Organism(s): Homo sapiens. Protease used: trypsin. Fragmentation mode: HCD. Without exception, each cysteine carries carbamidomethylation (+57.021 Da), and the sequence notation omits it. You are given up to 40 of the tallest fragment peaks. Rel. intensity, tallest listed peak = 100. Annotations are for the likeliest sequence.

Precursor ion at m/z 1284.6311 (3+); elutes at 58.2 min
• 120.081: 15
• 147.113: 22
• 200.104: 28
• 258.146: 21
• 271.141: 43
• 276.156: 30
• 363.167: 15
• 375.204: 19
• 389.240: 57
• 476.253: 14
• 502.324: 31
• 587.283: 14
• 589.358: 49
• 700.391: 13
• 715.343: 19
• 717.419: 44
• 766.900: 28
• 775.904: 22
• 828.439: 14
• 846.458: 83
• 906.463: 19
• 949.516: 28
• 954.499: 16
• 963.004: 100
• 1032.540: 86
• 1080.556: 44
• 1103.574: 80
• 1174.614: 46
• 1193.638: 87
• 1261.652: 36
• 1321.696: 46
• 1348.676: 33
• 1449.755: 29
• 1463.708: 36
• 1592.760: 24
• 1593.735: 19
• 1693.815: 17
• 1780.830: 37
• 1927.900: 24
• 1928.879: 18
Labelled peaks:
mz,ion
147.113,y1
276.156,y2
389.240,y3
502.324,y4
589.358,y5
717.419,y6
846.458,y7
1032.540,y8
1103.574,y9
1174.614,y10
1261.652,y11
1348.676,y12
1463.708,y13
1592.760,y14
1780.830,y16
1927.900,y17
200.104,b2
271.141,b3
949.516,b9
1080.556,b10
1193.638,b11
1321.696,b12
1449.755,b13
775.904,b14 2+
906.463,b16 2+
963.004,b17 2+
258.146,y2-H2O
700.391,y6-NH3
766.900,b14-H2O 2+
954.499,b17-NH3 2+
363.167,int(TFN)
375.204,int(FNL)
476.253,int(TFNL)
120.081,immonium F
Best candidate: AQAISVLHEMIQQTFNLFSTEDSSAAWEQSLLEK, probability 99%
Mods: none
Chemical formula: C170H263N43O57S
Precursor error: -0.2 ppm
Matched intensity: 93%
Observed mass: 3850.871 Da